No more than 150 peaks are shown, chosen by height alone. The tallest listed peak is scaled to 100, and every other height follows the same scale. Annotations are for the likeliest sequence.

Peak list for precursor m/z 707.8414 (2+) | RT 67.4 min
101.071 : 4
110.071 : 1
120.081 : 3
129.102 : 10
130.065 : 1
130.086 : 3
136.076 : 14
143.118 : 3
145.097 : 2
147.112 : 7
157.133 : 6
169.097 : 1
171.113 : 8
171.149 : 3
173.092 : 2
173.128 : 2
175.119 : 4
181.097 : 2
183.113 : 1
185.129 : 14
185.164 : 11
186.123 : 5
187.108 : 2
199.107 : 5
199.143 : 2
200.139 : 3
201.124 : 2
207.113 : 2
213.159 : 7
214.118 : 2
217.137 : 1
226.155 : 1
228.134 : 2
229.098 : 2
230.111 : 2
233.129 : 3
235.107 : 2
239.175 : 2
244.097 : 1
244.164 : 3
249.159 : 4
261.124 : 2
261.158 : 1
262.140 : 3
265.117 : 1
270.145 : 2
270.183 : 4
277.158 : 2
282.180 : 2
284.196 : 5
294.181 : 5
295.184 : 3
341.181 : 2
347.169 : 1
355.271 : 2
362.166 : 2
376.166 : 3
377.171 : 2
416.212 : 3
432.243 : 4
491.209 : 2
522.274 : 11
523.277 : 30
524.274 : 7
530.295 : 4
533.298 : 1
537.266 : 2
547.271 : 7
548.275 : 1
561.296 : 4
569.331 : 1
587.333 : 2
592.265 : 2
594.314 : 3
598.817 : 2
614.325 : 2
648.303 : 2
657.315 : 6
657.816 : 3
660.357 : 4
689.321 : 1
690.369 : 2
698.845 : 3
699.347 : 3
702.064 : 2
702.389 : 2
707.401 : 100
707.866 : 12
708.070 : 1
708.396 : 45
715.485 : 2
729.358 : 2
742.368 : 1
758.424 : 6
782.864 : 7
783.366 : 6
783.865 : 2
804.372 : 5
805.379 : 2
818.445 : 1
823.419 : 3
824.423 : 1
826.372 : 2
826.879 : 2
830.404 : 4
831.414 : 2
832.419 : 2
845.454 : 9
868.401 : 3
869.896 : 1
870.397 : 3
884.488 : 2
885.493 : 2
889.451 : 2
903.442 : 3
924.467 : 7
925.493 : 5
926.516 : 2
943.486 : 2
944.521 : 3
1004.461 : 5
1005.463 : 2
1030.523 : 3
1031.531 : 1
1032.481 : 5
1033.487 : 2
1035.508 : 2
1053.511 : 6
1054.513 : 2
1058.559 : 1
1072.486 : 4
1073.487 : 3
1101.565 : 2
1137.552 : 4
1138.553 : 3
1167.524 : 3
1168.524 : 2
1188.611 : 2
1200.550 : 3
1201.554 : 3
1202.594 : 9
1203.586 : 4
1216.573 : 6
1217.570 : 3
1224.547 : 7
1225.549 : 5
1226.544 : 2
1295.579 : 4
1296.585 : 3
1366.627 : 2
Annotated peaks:
imm. Y: 136.076
y1-18: 129.102
a2: 171.113
y8: 924.467
y1: 147.112
y5: 547.271
y10: 1216.573
y9: 1053.511
y11^2: 657.315
b2: 199.107
y4: 432.243
y6: 660.357
y7: 823.419
prec-18^2: 698.845
y11^2 isotope: 657.816
y1-17: 130.086
y2: 262.140
b7: 868.401
y10 isotope: 1217.570
prec-18^2 isotope: 699.347
y9 isotope: 1054.513
b4: 491.209
y11-18^2: 648.303
b2-18: 181.097
y9-18: 1035.508
b3: 362.166
b5: 592.265
y5 isotope: 548.275
y7 isotope: 824.423
Top hit: TPYETYLN[+0.9840]GLDK [0.99]
Formula: C64H95N13O23; Monoisotopic mass: 1413.6664 Da; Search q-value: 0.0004; Observed mass: 1413.668 Da

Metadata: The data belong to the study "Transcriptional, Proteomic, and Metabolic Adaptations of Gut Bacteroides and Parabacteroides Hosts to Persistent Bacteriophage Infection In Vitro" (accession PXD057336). The proteins had been digested by trypsin. Acquisition details: instrument Orbitrap Exploris 480, fragmentation HCD.